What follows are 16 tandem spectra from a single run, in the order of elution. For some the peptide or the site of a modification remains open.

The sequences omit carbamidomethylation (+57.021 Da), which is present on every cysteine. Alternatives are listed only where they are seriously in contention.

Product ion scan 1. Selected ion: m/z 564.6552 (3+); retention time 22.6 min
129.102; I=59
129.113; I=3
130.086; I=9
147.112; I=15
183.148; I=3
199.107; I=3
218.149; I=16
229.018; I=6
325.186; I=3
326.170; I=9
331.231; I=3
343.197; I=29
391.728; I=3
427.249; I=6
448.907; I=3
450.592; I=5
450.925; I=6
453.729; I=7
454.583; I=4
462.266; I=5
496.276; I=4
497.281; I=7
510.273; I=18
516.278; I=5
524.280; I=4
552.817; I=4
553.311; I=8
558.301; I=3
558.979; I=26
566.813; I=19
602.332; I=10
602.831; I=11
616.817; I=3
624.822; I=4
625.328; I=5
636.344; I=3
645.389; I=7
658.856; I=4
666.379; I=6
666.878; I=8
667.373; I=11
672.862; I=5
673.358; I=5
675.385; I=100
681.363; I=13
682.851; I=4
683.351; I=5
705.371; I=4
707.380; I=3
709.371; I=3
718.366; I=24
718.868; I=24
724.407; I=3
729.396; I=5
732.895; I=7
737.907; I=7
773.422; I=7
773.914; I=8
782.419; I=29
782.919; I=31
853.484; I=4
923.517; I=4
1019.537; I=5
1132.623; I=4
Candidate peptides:
#1 KVDPRKDAHSNLLAK (firm)
Explained intensity: 68% | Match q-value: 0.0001 | Residues the ladder does not order: P4-D7, S10-N11
Assignments:
129.102: y1-H2O
129.113: imm R
130.086: y1-NH3
147.112: y1
218.149: y2
325.186: b3-H2O
326.170: b3-NH3
331.231: y3
343.197: b3
391.728: y7++
427.249: y8++
450.592: y12+++
450.925: y12+++ isotope
497.281: int DPRK
524.280: b9++
558.979: parent-NH3+++
624.822: b11++
625.328: b11++ isotope
645.389: y6
666.379: y12-H2O++
666.878: y12-NH3++
672.862: b12-NH3++
673.358: b12-NH3++ isotope
675.385: y12++
681.363: b12++
705.371: int PRKDAH
729.396: b13-NH3++
732.895: y13++
737.907: b13++
773.422: b14++
773.914: y14-NH3++
782.419: y14++
782.919: y14++ isotope
853.484: y8

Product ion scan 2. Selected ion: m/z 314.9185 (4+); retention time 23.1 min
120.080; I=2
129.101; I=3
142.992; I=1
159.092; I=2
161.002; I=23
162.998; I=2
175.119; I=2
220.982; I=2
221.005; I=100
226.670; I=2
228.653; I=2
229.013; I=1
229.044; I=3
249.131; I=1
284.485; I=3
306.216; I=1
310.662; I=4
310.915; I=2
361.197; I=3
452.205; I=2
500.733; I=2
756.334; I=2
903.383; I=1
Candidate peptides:
#1 KKPFEEHWR (good)
Explained intensity: 14% | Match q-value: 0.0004 | Residues the ladder does not order: E5-H7
Assignments:
120.080: imm F
129.101: b2++
159.092: imm W
175.119: y1
310.662: parent-NH3++++
310.915: parent-NH3++++ isotope
361.197: y2
452.205: y6++
500.733: y7++
756.334: y5

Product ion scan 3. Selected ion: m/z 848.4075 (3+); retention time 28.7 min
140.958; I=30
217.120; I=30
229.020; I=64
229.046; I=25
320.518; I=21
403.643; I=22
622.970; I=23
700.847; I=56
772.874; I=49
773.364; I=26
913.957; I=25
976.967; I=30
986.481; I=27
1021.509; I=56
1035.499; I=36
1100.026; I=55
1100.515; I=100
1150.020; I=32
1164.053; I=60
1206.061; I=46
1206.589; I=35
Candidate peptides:
#1 KRANRTEENVSDGSPNAGSVEQTP (good)
Explained intensity: 43% | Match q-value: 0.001 | Residues the ladder does not order: K1-D12, G13-S14, P15-V20, T23-P24
Assignments:
217.120: y2
700.847: b12++
772.874: b14++
976.967: b19-H2O++
1035.499: b20++
1100.026: b21++
1164.053: b22++
1206.061: b23-NH3++

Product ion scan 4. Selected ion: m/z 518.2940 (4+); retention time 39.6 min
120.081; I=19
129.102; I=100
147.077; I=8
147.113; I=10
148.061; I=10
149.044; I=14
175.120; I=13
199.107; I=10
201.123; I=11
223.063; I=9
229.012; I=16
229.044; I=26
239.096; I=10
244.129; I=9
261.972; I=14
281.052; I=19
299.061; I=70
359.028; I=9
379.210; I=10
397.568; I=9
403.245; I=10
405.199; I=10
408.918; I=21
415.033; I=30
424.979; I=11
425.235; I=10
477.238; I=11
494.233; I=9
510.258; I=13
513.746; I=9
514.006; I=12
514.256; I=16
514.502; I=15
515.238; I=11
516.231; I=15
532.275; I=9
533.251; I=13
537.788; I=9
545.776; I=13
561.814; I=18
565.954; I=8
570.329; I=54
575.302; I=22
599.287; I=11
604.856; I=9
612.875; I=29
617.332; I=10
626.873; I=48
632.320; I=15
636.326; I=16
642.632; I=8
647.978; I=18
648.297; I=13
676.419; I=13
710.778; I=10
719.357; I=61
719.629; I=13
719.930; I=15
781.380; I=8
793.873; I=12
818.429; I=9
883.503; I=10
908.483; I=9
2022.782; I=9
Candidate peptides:
#1 KQIKELRDQIVSVQEEK (good)
Explained intensity: 38% | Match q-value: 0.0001 | Residues the ladder does not order: K1-Q9
Assignments:
120.081: b2-H2O++
129.102: y1-H2O
147.113: y1
405.199: y3
515.238: y4-H2O
516.231: y4-NH3
533.251: y4
561.814: b9-NH3++
570.329: b9++
626.873: b10++
632.320: y5
676.419: b11++
719.357: y6
719.930: b12++
818.429: y7

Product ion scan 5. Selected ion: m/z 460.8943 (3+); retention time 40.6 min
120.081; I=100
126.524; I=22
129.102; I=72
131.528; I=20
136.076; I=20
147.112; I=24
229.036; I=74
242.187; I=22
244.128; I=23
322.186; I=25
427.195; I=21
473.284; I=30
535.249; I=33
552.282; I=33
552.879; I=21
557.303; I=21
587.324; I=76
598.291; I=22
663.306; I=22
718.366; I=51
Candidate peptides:
#1 KDSGFQMNQLRG (good)
Explained intensity: 46% | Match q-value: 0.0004 | Residues the ladder does not order: K1-D2, S3-F5, Q9-G12
Assignments:
120.081: imm F
244.128: b2
473.284: y4
535.249: b5
587.324: y5
663.306: b6
718.366: y6

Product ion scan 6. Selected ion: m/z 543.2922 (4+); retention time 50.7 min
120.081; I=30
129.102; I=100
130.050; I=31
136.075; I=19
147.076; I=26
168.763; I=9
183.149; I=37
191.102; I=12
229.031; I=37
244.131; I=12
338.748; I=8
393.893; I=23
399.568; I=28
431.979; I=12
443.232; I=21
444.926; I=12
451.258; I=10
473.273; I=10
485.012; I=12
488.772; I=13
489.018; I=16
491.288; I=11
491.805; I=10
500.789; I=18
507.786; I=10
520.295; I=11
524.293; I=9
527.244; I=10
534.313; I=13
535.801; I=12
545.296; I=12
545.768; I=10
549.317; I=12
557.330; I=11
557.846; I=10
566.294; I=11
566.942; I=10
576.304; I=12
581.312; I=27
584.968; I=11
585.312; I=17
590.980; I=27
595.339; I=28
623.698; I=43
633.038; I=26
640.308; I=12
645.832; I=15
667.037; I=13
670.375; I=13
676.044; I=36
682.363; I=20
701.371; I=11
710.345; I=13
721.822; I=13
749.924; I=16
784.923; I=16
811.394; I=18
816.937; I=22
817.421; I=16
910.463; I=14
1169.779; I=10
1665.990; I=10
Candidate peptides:
#1 KCRSAGIKVIM[+15.9949]VTGDHPITA (good)
Explained intensity: 10% | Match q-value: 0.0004 | Residues the ladder does not order: K1-K8, G14-D15, H16-I18, T19-A20
Assignments:
191.102: y2
451.258: b8++
500.789: b9++
557.330: b10++
710.345: y7
811.394: y8
816.937: b15++
910.463: y9

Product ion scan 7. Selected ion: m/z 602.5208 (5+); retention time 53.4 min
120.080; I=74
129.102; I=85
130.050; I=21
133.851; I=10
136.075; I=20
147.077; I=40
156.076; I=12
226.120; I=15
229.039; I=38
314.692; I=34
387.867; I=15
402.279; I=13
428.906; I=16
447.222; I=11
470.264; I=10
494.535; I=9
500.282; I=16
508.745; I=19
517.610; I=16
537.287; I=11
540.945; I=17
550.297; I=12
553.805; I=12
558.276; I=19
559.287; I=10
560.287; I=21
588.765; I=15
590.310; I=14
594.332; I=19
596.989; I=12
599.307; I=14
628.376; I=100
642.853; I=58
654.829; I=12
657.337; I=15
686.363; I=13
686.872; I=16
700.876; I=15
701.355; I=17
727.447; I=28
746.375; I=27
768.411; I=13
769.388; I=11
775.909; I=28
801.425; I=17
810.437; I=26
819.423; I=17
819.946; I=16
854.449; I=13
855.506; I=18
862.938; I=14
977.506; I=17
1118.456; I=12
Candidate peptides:
#1 KPARVITTHTSGWDSSPGAGFQVPEVRK (good)
Explained intensity: 47% | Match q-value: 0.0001 | Residues the ladder does not order: K1-D14, G18-F21, P24-E25, V26-K28
Assignments:
120.080: imm F
129.102: y1-H2O
226.120: int PGA
314.692: y5++
402.279: y3
428.906: y12+++
517.610: b14+++
594.332: y11++
628.376: y5
642.853: y12++
686.363: y13++
727.447: y6
775.909: b14++
819.423: b15++
855.506: y7
862.938: b16++

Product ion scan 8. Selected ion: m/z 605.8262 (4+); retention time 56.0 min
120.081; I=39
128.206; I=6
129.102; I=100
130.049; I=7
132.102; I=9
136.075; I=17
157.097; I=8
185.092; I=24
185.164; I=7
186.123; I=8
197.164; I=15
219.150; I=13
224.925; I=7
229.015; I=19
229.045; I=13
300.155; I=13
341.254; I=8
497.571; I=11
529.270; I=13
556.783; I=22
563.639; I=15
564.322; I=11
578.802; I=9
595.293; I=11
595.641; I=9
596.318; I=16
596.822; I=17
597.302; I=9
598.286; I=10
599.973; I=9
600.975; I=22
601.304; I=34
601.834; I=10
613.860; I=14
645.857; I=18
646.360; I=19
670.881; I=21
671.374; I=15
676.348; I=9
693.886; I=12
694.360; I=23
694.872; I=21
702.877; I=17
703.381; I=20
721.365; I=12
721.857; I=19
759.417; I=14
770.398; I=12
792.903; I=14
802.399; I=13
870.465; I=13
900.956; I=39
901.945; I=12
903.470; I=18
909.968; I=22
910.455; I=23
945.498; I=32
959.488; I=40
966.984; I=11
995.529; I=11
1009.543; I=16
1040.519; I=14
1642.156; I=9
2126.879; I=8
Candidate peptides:
#1 KIVFEDGNINVNKGM[+15.9949]GRFIPR (good)
Explained intensity: 28% | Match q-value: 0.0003 | Residues the ladder does not order: K1-V3, E5-D6, G7-N8, N12-R21
Assignments:
120.081: imm F
341.254: b3
556.783: b10-H2O++
563.639: y15+++
564.322: y10-CH4SO++
596.318: y10++
596.822: y10++ isotope
613.860: y11-CH4SO++
645.857: y11++
646.360: y11++ isotope
670.881: y12-CH4SO++
694.360: y12-NH3++
702.877: y12++
703.381: y12++ isotope
759.417: y13++
966.984: y17++
1040.519: y18++

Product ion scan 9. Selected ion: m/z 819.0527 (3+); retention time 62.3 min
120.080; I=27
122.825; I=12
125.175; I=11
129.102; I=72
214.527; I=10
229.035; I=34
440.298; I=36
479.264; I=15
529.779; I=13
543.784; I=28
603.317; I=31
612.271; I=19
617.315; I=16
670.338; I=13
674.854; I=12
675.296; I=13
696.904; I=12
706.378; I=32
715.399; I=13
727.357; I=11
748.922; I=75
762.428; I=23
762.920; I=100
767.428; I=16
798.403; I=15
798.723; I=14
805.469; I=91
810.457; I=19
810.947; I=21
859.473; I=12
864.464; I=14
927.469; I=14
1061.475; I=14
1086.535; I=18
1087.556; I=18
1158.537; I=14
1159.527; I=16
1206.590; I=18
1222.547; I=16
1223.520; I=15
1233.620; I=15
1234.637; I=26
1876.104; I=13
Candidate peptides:
#1 KLRFPAEDEFPDLSAHNNHM[+15.9949]A (tentative)
Assignments:
120.080: imm F
479.264: b8++
543.784: b9++
617.315: b10++
675.296: y6-CH4SO
927.469: b16++
1061.475: y10-CH4SO
1158.537: y11-CH4SO
1222.547: y11
1233.620: b10

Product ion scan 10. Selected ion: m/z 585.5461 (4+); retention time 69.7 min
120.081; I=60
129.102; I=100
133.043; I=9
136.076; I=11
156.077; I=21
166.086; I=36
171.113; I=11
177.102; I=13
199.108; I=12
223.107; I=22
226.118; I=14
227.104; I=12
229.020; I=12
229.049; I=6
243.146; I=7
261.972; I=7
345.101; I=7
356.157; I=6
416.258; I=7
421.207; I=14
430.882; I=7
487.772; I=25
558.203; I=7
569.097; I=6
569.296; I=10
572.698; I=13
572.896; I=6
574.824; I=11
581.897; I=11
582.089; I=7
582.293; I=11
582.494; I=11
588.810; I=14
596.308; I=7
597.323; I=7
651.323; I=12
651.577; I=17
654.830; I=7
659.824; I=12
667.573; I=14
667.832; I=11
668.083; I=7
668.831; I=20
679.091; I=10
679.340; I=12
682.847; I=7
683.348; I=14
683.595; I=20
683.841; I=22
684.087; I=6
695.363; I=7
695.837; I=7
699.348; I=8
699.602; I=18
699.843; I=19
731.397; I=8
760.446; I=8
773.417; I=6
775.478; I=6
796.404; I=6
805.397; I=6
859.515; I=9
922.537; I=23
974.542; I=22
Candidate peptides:
#1 KIKIYEFPETDDEEENKLV (good)
Explained intensity: 14% | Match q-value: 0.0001 | Residues the ladder does not order: K1-E6, P8-E9, T10-D11, D12-E13, E14-V19
Assignments:
120.081: imm F
136.076: imm Y
574.824: b9++
682.847: b11++
731.397: y6
775.478: b6
922.537: b7

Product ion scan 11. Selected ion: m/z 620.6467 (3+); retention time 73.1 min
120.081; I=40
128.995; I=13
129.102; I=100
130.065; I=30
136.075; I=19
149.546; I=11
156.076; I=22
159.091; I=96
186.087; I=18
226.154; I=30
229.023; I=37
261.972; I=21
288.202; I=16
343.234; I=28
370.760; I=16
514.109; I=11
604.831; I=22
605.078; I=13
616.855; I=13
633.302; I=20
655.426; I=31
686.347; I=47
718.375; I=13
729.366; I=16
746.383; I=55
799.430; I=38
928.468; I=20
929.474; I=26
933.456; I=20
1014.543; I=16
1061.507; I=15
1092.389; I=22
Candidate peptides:
#1 KGFNEGLWEIDNNPKV (good)
Explained intensity: 43% | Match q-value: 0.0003 | Residues the ladder does not order: K1-G6, D11-N13, P14-V16
Assignments:
120.081: imm F
159.091: imm W
226.154: int PK
343.234: y3
633.302: b6
686.347: y6
746.383: b7
799.430: y7
928.468: y8
1061.507: b9

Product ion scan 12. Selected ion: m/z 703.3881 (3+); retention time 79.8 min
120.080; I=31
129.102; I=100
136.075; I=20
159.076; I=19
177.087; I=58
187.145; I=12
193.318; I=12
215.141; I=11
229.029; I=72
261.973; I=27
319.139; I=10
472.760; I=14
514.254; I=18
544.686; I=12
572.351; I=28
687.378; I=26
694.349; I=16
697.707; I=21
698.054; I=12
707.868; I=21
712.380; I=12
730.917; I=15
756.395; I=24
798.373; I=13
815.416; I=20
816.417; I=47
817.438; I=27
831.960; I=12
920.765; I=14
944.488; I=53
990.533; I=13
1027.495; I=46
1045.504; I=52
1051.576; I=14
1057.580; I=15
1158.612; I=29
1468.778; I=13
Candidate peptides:
#1 KGIFNGFSVTLKEDGVRGLA (good)
Explained intensity: 24% | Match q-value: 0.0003 | Residues the ladder does not order: G2-F4, N5-T10, G15-A20
Assignments:
120.080: imm F
319.139: int FNG
472.760: y9++
572.351: y6
687.378: y7
697.707: parent-NH3+++
816.417: y8
831.960: y16++
990.533: y19++
1051.576: b10
1057.580: y10

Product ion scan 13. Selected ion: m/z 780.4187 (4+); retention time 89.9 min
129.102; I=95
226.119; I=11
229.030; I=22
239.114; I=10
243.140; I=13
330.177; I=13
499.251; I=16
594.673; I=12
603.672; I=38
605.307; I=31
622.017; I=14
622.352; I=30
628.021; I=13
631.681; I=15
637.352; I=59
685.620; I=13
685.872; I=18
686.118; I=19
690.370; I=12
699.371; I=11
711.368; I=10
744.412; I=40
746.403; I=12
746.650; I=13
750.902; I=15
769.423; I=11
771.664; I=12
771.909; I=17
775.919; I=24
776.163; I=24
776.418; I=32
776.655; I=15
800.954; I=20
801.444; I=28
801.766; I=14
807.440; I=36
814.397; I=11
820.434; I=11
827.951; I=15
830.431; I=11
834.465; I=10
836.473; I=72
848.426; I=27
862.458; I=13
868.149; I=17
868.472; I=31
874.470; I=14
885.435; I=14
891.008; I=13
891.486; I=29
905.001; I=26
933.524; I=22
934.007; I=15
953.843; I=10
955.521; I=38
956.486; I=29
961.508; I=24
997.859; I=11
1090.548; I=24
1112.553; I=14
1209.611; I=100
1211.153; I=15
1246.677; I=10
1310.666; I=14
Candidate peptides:
#1 KNSPLVSRLTLYDIAHTPGVAADLSHIET (good)
Explained intensity: 51% | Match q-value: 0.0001 | Residues the ladder does not order: K1-S3, P4-D13, G19-V20, L24-S25, H26-T29
Assignments:
226.119: b2-NH3
239.114: int HT
330.177: b3
499.251: y4
603.672: b16+++
605.307: y12++
622.352: b6-NH3
637.352: b17+++
699.371: y6
744.412: b13++
775.919: parent-H2O++++
776.163: parent-NH3++++
776.418: parent-NH3++++ isotope
800.954: b14++
807.440: b23+++
814.397: y7
827.951: b15-NH3++
836.473: b15++
885.435: y8
905.001: b16++
955.521: b17++
956.486: y9
1112.553: y11
1209.611: y12
1310.666: y13

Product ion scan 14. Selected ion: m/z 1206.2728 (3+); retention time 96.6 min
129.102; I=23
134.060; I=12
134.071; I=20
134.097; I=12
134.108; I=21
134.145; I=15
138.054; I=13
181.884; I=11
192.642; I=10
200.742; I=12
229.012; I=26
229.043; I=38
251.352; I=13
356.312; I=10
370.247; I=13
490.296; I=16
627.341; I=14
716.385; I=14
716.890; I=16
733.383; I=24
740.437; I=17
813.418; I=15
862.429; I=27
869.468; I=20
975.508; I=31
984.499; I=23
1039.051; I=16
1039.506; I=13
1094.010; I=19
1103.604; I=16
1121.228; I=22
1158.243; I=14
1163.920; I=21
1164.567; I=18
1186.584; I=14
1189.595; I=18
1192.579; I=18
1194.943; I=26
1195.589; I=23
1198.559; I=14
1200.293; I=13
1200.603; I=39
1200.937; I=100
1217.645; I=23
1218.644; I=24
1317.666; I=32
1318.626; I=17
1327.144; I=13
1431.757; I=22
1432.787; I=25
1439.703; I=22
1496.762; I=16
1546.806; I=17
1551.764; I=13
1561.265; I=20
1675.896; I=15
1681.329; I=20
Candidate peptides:
#1 KQLQELEDKQNADISAMQDTINKLENELRTT (good)
Explained intensity: 35% | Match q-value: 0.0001 | Residues the ladder does not order: K1-L3, Q4-E5, K9-D13, I14-Q18, T20-I21, N26-E27, L28-T31
Assignments:
370.247: b3
490.296: y4
627.341: b5
716.385: y12++
716.890: y12++ isotope
733.383: y6
740.437: b6
862.429: y7
869.468: b7
975.508: y8
984.499: b8
1039.051: y18++
1103.604: y9
1200.293: parent-H2O+++
1200.603: b21++
1217.645: y10
1218.644: y10 isotope
1431.757: y12
1546.806: y13
1551.764: y27-NH3++

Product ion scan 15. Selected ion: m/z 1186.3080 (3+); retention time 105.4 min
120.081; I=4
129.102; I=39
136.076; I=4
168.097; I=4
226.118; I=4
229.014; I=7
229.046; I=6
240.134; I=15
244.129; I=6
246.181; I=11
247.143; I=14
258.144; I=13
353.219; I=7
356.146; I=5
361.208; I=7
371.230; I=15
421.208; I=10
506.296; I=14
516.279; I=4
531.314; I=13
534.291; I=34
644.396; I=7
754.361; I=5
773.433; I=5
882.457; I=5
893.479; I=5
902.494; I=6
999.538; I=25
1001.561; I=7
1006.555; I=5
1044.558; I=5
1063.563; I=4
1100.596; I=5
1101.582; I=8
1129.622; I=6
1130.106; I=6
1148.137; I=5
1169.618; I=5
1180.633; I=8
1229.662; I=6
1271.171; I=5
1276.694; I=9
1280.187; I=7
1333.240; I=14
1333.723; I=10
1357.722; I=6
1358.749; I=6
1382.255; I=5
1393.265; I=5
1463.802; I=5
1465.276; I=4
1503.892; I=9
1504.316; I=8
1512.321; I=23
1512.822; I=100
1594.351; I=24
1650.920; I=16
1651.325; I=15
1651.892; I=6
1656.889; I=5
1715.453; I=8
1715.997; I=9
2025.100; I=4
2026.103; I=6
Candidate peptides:
#1 KEIYPYVIQELRPTLNELGISTPEELGLDKV (firm)
Explained intensity: 41% | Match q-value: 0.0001 | Residues the ladder does not order: K1-E2, Q9-R12, P13-L18, G19-S21, G27-L28, K30-V31
Assignments:
136.076: imm Y
240.134: b2-H2O
246.181: y2
258.144: b2
353.219: b3-H2O
356.146: int PEE
361.208: y3
371.230: b3
506.296: a4
516.279: b4-H2O
531.314: y5
534.291: b4
644.396: y6
773.433: y7
893.479: b7
902.494: y8
999.538: y9
1006.555: b8
1100.596: y10
1169.618: y11-H2O
1180.633: parent-NH3+++
1271.171: b22-NH3++
1357.722: y13
1358.749: b11-H2O
1382.255: y25++
1463.802: y26++
1512.321: y27++
2025.100: y19
2026.103: y19 isotope

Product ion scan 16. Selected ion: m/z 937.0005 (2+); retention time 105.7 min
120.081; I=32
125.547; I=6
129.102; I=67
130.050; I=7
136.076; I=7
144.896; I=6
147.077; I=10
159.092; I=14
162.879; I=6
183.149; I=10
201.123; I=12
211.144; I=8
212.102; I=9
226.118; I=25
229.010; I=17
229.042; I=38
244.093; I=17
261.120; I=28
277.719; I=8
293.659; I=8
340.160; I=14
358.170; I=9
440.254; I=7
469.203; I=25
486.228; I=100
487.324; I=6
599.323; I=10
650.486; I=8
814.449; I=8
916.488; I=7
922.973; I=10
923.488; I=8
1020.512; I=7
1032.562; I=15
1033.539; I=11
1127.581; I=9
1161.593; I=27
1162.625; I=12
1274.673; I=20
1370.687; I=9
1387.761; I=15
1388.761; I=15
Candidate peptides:
#1 KTIDWVAFAEIIPQNQ (good)
Explained intensity: 59% | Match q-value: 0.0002 | Residues the ladder does not order: K1-A7, F8-A9, P13-Q14
Assignments:
120.081: imm F
130.050: y1-NH3
147.077: y1
159.092: imm W
183.149: int IP-CO
211.144: int IP
226.118: int PQ
244.093: y2-NH3
261.120: y2
340.160: int PQN
440.254: b4-H2O
469.203: y4-NH3
486.228: y4
599.323: y5
814.449: b7
1032.562: b9
1161.593: b10
1274.673: b11
1387.761: b12
1388.761: b12 isotope

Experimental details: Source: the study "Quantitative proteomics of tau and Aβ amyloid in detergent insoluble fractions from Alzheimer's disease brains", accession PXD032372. The sample was taken from Homo sapiens. The sample: material: frontal cortex; clinical group: Alzheimer's disease. The digesting enzyme was Lys-N. Spectra from Orbitrap Eclipse, fragmentation method HCD.